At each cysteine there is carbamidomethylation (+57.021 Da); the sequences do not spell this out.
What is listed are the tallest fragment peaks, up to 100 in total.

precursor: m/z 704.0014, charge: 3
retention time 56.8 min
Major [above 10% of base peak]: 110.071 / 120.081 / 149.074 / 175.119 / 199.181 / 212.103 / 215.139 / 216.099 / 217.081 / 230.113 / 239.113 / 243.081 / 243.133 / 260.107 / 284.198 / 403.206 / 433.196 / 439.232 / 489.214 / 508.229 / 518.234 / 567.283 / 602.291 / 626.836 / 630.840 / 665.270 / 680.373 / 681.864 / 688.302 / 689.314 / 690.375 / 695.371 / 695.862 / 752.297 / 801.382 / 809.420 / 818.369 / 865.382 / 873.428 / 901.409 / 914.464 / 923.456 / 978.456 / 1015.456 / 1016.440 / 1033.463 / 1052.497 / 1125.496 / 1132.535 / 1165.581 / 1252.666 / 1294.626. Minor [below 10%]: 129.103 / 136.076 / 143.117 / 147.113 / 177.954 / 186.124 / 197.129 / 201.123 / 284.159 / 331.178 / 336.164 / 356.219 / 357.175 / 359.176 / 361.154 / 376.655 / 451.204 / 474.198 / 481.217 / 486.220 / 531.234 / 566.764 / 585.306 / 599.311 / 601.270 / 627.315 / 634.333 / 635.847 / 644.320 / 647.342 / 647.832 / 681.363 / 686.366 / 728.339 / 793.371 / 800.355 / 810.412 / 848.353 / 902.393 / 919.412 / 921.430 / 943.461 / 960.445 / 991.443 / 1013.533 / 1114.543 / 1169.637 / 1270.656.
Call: MQTQISETNVILSM[Oxidation]DNNR
Estimated probability: 99%
Formula: C84H144N26O33S2; Calculated mass: 2108.9831 Da; Mass error: -0.3 ppm; Matched intensity: 44%; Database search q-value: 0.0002; Taxon: Homo sapiens; Termini: one end was not made by the enzyme
What each peak is:
* 175.12 = y1
* 243.08 = b2-NH3
* 260.11 = b2
* 361.15 = b3
* 376.66 = y6(2+)
* 403.21 = y3
* 433.20 = y7(2+)
* 481.22 = y8-NH3(2+)
* 489.21 = b4
* 518.23 = y4
* 601.27 = y5-CH4SO
* 602.29 = b5
* 665.27 = y5
* 688.30 = y6-CH4SO
* 752.30 = y6
* 800.36 = b7-H2O
* 801.38 = y7-CH4SO
* 818.37 = b7
* 848.35 = y7-NH3
* 865.38 = y7
* 901.41 = b8-H2O
* 902.39 = b8-NH3
* 914.46 = y8-CH4SO
* 919.41 = b8
* 960.45 = y8-H2O
* 978.46 = y8
* 1013.53 = y9-CH4SO
* 1015.46 = b9-H2O
* 1016.44 = b9-NH3
* 1033.46 = b9
* 1132.54 = b10

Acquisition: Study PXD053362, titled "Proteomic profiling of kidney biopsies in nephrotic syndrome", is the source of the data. Sampled organism(s): Homo sapiens. Sample conditions: material: laser-microdissected kidney biopsy tissue (FFPE); clinical group: idiopathic nephrotic syndrome. The peptides result from digestion with trypsin. Peptides were fragmented with HCD and the spectra were recorded on Orbitrap Exploris 480.